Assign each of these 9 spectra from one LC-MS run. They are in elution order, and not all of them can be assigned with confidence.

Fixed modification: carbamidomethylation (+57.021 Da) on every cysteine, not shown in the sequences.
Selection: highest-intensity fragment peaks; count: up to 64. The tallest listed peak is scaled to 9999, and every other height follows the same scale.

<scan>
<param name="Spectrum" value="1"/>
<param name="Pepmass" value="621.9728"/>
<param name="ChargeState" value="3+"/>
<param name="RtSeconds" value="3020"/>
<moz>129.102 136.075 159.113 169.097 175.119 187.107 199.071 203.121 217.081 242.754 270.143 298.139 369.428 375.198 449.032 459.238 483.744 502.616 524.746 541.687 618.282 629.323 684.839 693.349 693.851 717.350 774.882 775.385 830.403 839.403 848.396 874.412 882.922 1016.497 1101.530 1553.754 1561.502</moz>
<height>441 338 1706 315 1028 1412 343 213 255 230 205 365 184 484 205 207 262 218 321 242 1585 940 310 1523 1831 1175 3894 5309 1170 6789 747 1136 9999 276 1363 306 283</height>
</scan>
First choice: VSEYQRPGVMVNEAER, 0.99
Fragment annotation: 175.119 (y1), 375.198 (y3), 618.282 (y5), 717.350 (y6), 848.396 (y7), 1101.530 (y10), 629.323 (y11(2+)), 693.349 (y12(2+)), 774.882 (y13(2+)), 839.403 (y14(2+)), 882.922 (y15(2+)), 187.107 (b2), 684.839 (y12-17(2+)), 830.403 (y14-18(2+)), 874.412 (y15-17(2+)), 169.097 (b2-18), 298.139 (b3-18), 159.113 (a2), 199.071 (internal-SE-18), 217.081 (internal-SE), 136.075 (imm. Y), 693.851 (y12(2+) isotope), 775.385 (y13(2+) isotope)

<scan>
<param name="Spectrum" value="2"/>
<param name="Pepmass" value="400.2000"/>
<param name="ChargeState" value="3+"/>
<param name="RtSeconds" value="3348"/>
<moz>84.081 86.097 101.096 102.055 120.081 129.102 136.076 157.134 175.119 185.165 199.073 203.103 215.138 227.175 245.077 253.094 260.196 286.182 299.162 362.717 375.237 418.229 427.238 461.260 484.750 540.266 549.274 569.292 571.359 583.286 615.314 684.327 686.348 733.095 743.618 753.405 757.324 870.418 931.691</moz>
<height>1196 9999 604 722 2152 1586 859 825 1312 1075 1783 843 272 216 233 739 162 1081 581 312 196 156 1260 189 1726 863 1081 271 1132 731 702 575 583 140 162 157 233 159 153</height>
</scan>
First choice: TEDEFVFRR, 0.99
Fragment annotation: 175.119 (y1), 362.717 (y5(2+)), 427.238 (y6(2+)), 484.750 (y7(2+)), 549.274 (y8(2+)), 461.260 (y3-17), 418.229 (y6-18(2+)), 540.266 (y8-18(2+)), 203.103 (a2), 102.055 (imm. E), 120.081 (imm. F)

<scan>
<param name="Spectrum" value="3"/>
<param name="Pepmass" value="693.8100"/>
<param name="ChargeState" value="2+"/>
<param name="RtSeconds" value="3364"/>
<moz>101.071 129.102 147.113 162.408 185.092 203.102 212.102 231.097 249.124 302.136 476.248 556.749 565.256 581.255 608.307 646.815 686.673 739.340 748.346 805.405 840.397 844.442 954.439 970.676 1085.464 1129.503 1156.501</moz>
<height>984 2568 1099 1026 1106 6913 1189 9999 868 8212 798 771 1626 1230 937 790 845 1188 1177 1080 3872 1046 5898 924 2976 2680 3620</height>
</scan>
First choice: TEAMNTMCSTLK, 0.99
Fragment annotation: 147.113 (y1), 608.307 (y5), 739.340 (y6), 840.397 (y7), 954.439 (y8), 1085.464 (y9), 1156.501 (y10), 231.097 (b2), 302.136 (b3), 129.102 (y1-18), 203.102 (a2)

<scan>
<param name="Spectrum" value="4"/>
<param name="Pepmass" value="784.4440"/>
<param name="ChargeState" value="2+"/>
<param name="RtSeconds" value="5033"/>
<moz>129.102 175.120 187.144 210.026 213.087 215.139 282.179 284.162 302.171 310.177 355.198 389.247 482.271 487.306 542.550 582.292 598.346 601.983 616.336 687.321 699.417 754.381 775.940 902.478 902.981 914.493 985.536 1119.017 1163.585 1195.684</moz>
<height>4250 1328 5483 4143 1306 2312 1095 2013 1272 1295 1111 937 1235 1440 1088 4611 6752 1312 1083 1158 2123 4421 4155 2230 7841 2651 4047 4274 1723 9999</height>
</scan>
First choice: TISAPIANTGPGVITR, 0.99
Fragment annotation: 175.120 (y1), 389.247 (y3), 699.417 (y7), 914.493 (y9), 985.536 (y10), 1195.684 (y12), 598.346 (y12(2+)), 215.139 (b2), 302.171 (b3), 284.162 (b3-18), 355.198 (b4-18), 187.144 (a2), 775.940 (precursor-17(2+))

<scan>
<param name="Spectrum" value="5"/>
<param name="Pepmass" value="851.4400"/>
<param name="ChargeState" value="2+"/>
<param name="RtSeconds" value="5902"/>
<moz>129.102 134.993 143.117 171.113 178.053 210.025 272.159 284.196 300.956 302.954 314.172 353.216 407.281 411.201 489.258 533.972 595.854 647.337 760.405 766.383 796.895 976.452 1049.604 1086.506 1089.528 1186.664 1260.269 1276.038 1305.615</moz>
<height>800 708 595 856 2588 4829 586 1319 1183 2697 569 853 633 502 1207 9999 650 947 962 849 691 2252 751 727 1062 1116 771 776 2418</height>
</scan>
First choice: AVLLSELKDEDWQR, 0.90
Fragment annotation: 489.258 (y3), 976.452 (y7), 1089.528 (y8), 1305.615 (y10), 766.383 (y12(2+)), 171.113 (b2), 284.196 (b3), 143.117 (a2)

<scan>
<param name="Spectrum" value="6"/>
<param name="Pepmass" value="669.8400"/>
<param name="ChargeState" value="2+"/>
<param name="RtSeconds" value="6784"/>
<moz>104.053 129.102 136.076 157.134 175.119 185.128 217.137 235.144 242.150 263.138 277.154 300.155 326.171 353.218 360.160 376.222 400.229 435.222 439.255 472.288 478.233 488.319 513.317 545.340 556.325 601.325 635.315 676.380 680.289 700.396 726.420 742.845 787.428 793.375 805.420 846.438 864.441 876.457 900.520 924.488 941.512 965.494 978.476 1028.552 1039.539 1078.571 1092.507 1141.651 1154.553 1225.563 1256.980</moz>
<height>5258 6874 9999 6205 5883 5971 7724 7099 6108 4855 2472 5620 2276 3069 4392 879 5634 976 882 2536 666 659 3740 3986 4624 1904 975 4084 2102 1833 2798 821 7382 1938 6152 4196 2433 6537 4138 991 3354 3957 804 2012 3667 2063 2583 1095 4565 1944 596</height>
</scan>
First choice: IADYAEMGSLLR, 0.99
Fragment annotation: 175.119 (y1), 488.319 (y4), 545.340 (y5), 676.380 (y6), 805.420 (y7), 876.457 (y8), 1154.553 (y10), 185.128 (b2), 300.155 (b3), 157.134 (a2), 104.053 (imm. M), 136.076 (imm. Y)
Likely interfering peptide: VVLQLSVEPLSR, charge 2, m/z 670.40; its peaks: 472.288 (y4), 700.396 (y6), 787.428 (y7), 900.520 (y8), 1141.651 (y10)

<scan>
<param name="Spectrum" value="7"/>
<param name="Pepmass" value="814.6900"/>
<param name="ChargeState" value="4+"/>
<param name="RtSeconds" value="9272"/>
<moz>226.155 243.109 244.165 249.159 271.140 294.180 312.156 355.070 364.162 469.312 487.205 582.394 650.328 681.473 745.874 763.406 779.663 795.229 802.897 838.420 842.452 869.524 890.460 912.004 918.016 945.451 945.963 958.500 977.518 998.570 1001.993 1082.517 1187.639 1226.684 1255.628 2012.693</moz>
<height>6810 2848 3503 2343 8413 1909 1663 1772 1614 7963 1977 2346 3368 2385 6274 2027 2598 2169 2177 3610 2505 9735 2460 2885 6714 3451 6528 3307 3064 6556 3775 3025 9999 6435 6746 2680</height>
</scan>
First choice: NVGLASNNIYGFIKVEDPVNLEGMVLPKPK, 0.60 or something else, 0.40
Fragment annotation: 244.165 (y2), 469.312 (y4), 582.394 (y5), 681.473 (y6), 869.524 (y8), 998.570 (y9), 271.140 (b3), 226.155 (y2-18), 312.156 (internal-DPV)

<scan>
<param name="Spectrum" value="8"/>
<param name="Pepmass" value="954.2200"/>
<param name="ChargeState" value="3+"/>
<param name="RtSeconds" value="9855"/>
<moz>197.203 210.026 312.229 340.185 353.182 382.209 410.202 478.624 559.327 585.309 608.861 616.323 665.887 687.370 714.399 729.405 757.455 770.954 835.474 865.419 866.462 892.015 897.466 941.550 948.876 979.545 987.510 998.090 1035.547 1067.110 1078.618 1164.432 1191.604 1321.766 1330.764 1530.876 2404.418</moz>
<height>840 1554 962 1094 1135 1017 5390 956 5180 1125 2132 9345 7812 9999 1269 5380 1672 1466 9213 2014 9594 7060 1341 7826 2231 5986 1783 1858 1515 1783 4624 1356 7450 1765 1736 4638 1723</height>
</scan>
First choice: RAQLVLIAHDVNPLEIVLHLPALCR, 0.90
Fragment annotation: 616.323 (y5), 729.405 (y6), 866.462 (y7), 979.545 (y8), 1078.618 (y9), 1530.876 (y13), 559.327 (b10(2+)), 608.861 (b11(2+)), 1330.764 (b12), 665.887 (b12(2+)), 714.399 (b13(2+)), 770.954 (b14(2+)), 835.474 (b15(2+)), 892.015 (b16(2+)), 941.550 (b17(2+)), 998.090 (b18(2+)), 340.185 (internal-PLE)

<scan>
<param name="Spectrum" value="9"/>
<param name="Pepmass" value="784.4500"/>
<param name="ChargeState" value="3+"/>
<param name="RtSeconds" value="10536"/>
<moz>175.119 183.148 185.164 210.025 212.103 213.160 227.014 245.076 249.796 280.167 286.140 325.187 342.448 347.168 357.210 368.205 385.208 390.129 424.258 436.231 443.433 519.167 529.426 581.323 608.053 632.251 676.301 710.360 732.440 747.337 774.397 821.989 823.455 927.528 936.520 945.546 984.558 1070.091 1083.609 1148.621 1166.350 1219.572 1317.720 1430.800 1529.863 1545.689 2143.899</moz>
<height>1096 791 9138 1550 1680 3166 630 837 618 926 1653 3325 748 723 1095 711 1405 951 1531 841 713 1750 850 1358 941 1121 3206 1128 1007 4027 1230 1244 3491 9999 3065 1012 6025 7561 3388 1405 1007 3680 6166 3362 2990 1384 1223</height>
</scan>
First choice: VIGDLPNIVIGISDDRLIGLMK, 0.90
Fragment annotation: 945.546 (y8), 1317.720 (y12), 1430.800 (y13), 1529.863 (y14), 821.989 (y15(2+)), 927.528 (y17(2+)), 1070.091 (y20(2+)), 213.160 (b2), 385.208 (b4), 185.164 (a2), 357.210 (a4), 212.103 (internal-PN), 286.140 (internal-IGD), 325.187 (internal-LPN), 424.258 (internal-PNIV)

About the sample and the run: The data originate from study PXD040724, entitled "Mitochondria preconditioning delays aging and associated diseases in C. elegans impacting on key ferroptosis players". Sampled organism(s): Caenorhabditis elegans. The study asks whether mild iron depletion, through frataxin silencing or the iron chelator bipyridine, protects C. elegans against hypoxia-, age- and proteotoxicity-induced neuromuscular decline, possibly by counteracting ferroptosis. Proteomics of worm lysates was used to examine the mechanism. The sample: material: whole worms; extract: tryptic digest of worm lysate. Proteins were subjected to digestion with trypsin. The data come from Q Exactive.